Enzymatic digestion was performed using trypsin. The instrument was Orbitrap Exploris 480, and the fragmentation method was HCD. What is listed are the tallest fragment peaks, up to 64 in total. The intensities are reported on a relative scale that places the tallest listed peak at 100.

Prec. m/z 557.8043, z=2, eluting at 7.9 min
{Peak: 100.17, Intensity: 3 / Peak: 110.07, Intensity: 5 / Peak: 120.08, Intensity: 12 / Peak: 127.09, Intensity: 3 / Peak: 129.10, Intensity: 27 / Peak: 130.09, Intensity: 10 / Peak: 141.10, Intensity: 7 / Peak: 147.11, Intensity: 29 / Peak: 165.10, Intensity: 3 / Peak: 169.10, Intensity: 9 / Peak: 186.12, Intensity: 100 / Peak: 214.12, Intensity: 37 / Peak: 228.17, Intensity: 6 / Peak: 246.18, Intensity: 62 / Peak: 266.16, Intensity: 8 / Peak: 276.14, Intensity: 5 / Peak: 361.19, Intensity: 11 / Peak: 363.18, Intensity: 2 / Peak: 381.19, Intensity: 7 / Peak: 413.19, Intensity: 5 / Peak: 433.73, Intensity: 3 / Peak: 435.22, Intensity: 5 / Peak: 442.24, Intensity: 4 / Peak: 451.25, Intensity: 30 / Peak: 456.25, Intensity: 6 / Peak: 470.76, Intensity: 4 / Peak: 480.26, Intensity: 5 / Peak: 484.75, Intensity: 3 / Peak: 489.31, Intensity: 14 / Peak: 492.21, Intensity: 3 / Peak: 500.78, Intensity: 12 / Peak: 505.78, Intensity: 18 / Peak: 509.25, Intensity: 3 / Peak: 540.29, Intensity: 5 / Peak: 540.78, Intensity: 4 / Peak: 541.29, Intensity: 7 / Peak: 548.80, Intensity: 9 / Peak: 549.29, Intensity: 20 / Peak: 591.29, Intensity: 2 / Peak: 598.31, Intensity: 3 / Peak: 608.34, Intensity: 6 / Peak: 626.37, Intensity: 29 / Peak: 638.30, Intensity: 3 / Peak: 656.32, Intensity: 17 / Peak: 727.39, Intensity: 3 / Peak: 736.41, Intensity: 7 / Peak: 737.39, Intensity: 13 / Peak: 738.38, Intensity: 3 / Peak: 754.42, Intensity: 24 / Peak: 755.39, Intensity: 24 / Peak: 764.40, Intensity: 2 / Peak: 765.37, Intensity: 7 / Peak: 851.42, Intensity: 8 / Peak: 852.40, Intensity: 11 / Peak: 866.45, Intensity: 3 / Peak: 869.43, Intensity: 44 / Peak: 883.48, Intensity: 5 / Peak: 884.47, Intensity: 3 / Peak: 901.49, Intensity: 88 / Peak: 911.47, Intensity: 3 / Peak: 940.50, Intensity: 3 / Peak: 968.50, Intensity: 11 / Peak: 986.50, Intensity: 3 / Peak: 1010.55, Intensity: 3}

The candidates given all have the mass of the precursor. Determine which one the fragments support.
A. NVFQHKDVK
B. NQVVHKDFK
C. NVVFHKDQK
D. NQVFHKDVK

NVFQHKDVK, option A. Matches (b and y ions) = 13 for A, 4 for B, 7 for C and 9 for D.

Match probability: 0.99
Ion assignments:
- 147.11: y1 +K
- 246.18: y2 +V
- 489.31: y4 +KD
- 626.37: y5 +H
- 754.42: y6 +Q
- 901.49: y7 +F
- 451.25: y7^2+
- 500.78: y8^2+ +V
- 214.12: b2 +NV
- 869.43: b7
- 435.22: b7^2+
- 968.50: b8 +V
- 484.75: b8^2+
- 129.10: y1-H2O
- 130.09: y1-NH3
- 228.17: y2-H2O
- 736.41: y6-H2O
- 737.39: y6-NH3
- 883.48: y7-H2O
- 884.47: y7-NH3
- 442.24: y7-H2O^2+
- 851.42: b7-H2O
- 852.40: b7-NH3
- 186.12: a2
- 940.50: a8
- 548.80: precursor-H2O^2+
- 549.29: precursor-NH3^2+
- 266.16: internal HK
- 276.14: internal FQ
- 381.19: internal HKD
- 413.19: internal FQH
- 480.26: internal HKDV
- 509.25: internal QHKD
- 541.29: internal FQHK
- 110.07: immonium H
- 120.08: immonium F